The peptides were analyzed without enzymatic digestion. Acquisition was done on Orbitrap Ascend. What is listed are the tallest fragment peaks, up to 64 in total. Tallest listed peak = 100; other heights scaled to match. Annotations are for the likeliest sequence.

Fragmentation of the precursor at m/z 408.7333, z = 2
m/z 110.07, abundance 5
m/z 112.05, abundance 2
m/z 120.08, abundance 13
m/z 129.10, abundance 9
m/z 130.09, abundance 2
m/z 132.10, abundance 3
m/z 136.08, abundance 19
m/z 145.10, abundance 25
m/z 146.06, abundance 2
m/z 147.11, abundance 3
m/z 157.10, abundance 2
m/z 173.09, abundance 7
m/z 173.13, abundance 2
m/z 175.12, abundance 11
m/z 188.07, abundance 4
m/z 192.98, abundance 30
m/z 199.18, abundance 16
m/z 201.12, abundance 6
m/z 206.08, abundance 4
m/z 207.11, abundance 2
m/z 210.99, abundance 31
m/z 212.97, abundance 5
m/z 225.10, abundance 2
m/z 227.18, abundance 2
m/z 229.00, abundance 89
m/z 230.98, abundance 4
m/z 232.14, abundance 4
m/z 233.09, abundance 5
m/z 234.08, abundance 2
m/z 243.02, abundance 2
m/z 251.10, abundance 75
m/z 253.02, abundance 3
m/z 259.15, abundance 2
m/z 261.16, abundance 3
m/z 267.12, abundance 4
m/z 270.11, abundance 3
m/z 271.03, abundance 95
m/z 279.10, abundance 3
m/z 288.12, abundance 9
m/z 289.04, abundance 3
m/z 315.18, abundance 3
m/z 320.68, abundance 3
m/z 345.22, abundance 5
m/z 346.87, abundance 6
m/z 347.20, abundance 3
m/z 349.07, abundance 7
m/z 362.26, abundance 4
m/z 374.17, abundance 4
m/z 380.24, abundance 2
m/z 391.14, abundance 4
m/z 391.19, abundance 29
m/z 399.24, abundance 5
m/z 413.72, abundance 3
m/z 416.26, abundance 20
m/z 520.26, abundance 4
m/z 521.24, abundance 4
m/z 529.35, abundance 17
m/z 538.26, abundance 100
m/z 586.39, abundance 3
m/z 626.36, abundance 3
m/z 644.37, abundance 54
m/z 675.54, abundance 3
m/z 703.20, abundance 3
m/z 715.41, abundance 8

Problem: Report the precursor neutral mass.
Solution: 815.452 Da, where the mass equals 2 times (m/z − 1.00728).

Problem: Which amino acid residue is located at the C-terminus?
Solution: Arginine (R).

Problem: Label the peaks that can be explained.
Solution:
175.12 → y1+
232.14 → y2+
345.22 → y3+
416.26 → y4+
529.35 → y5+
644.37 → y6+
715.41 → y7+
173.09 → b2+
288.12 → b3+
399.24 → y4-NH3+
626.36 → y6-H2O+
270.11 → b3-H2O+
145.10 → a2+

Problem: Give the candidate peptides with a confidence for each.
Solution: TADLALGR
Match probability: 0.99

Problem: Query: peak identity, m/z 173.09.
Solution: You are looking at b2+ at m/z 173.09, which corresponds to the first 2 residues (TA), charge 1+.

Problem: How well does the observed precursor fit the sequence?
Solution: The calculated m/z equals 408.7323; accordingly, the error equals +2.4 ppm.

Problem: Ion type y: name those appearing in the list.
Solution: y1, y2, y3, y4, y5, y6 and y7.

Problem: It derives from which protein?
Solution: Laminin subunit beta-2 (LAMB2, P55268), residues 1448 to 1455.